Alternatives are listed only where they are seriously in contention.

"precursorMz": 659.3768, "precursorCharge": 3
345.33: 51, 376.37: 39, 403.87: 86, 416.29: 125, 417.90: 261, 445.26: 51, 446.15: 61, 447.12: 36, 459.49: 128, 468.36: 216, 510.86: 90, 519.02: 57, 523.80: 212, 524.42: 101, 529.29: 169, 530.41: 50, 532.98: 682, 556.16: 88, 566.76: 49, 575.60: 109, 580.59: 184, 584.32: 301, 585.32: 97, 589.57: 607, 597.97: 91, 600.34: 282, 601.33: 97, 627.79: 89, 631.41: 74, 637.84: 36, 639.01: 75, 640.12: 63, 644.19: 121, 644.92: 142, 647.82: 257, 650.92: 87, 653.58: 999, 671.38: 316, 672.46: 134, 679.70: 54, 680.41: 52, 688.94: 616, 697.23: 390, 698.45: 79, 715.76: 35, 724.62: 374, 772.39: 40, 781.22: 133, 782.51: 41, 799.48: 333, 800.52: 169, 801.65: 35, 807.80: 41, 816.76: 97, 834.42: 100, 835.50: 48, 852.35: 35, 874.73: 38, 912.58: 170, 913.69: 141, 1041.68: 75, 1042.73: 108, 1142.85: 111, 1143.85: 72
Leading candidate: (tmt)-PQELHTELQAALAAVR
ID confidence: near certain, 99%
PTMs: a TMT 6/10/11-plex tag on the N-terminus
Elemental formula: C84[13C]4H147N24[15N]O26
Precursor error: +1.6 ppm
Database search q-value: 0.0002
Protein match: NAD+ synthase (PAPYR_668, A0ABQ8UYM3)
Organism: Paratrimastix pyriformis
Observed mass: 1975.109 Da
Stretches of unproven order: P1-E3, L4-H5, A14-R16
Marked peaks:
345.33: 51 <y3+>, 376.37: 39 <unassigned>, 403.87: 86 <unassigned>, 416.29: 125 <y4+>, 417.90: 261 <b5++>, 445.26: 51 <unassigned>, 446.15: 61 <unassigned>, 447.12: 36 <unassigned>, 459.49: 128 <unassigned>, 468.36: 216 <b6++>, 510.86: 90 <unassigned>, 519.02: 57 <unassigned>, 523.80: 212 <unassigned>, 524.42: 101 <unassigned>, 529.29: 169 <y5+>, 530.41: 50 <y5+ M+1>, 532.98: 682 <b7++>, 556.16: 88 <unassigned>, 566.76: 49 <unassigned>, 575.60: 109 <unassigned>, 580.59: 184 <unassigned>, 584.32: 301 <b3+>, 585.32: 97 <b3+ M+1>, 589.57: 607 <b8++>, 597.97: 91 <unassigned>, 600.34: 282 <y6+>, 601.33: 97 <y6+ M+1>, 627.79: 89 <unassigned>, 631.41: 74 <y12-H2O++>, 637.84: 36 <unassigned>, 639.01: 75 <unassigned>, 640.12: 63 <unassigned>, 644.19: 121 <unassigned>, 644.92: 142 <unassigned>, 647.82: 257 <unassigned>, 650.92: 87 <unassigned>, 653.58: 999 <unassigned>, 671.38: 316 <y7+>, 672.46: 134 <y7+ M+1>, 679.70: 54 <unassigned>, 680.41: 52 <unassigned>, 688.94: 616 <b10++>, 697.23: 390 <y13++>, 698.45: 79 <unassigned>, 715.76: 35 <unassigned>, 724.62: 374 <b11++>, 772.39: 40 <unassigned>, 781.22: 133 <b12++>, 782.51: 41 <unassigned>, 799.48: 333 <y8+>, 800.52: 169 <y8+ M+1>, 801.65: 35 <unassigned>, 807.80: 41 <unassigned>, 816.76: 97 <b13++ or y15-H2O++>, 834.42: 100 <b5+>, 835.50: 48 <b5+ M+1>, 852.35: 35 <unassigned>, 874.73: 38 <unassigned>, 912.58: 170 <y9+>, 913.69: 141 <unassigned>, 1041.68: 75 <y10+>, 1042.73: 108 <unassigned>, 1142.85: 111 <unassigned>, 1143.85: 72 <unassigned>

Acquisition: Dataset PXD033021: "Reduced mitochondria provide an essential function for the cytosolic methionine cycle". Taxon: Paratrimastix pyriformis. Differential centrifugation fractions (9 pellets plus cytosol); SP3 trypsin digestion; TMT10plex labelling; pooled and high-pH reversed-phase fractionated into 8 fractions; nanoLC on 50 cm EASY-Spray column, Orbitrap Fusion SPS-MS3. The sample: material: cells; tmt channels: differential centrifugation subcellular fractions (LOPIT). The protein sample was treated with trypsin for digestion. For these measurements the instrument was Orbitrap Fusion and fragmentation was done by CID. MS2 resolution: low (0.5 m/z tolerance).